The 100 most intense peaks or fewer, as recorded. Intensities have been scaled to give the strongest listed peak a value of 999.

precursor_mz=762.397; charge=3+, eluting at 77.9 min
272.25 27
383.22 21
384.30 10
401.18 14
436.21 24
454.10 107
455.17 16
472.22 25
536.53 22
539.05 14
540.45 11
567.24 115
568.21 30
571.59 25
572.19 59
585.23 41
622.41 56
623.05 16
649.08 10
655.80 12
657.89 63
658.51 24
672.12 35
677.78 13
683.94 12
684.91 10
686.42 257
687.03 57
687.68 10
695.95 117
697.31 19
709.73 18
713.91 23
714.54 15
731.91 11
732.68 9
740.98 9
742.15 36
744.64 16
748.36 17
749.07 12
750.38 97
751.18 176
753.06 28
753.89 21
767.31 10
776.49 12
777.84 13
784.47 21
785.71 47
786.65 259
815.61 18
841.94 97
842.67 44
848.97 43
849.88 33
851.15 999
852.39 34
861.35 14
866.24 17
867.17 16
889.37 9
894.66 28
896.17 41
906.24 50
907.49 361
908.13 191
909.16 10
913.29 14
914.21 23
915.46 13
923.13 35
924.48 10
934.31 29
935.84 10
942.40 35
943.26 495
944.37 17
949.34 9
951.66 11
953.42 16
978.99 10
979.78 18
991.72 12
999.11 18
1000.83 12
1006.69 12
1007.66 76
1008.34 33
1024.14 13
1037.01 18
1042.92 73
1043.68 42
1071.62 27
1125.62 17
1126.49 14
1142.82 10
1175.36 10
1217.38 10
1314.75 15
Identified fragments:
* 536.53 = y9++
* 572.19 = y10++ +A
* 751.18 = y14++
* 786.65 = y15++ +A
* 851.15 = y16++ +E
* 907.49 = y17++ +I
* 943.26 = y18++ +A
* 695.95 = y20+++ +AE
* 272.25 = b3 +EAA
* 785.71 = b8
* 1042.92 = b11 +EGA
* 686.42 = y13++ or a7
Matches:
* EAAEAIEAEGATAPLTELLHSR[Label:13C(6)] | confident
PTMs: a heavy SILAC label on R22 | Molecular formula: C91[13C]6H159N27O36 | Theoretical neutral mass: 2284.1642 Da | Matched intensity: 55% | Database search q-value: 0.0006 | Measured neutral mass: 2284.169 Da | Order not fixed by the main ion series: E1-A2, E9-A11, P14-R22

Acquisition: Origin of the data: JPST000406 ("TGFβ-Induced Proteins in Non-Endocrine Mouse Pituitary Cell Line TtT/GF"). The sample analysed here came from Mus musculus. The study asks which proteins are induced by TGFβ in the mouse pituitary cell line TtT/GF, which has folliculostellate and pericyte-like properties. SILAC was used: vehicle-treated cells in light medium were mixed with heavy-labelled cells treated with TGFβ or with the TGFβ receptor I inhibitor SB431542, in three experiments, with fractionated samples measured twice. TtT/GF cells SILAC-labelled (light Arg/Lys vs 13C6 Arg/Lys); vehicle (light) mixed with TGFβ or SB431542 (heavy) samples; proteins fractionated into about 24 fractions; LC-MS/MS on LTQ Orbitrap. Recorded for this sample: strain: TtT/GF; material: cultured cells; silac mix: vehicle (light) and TGFβ (heavy); fraction: fraction 3. Protease used: trypsin. Spectra from LTQ Orbitrap. Expect fragment mass errors of up to 0.5 m/z.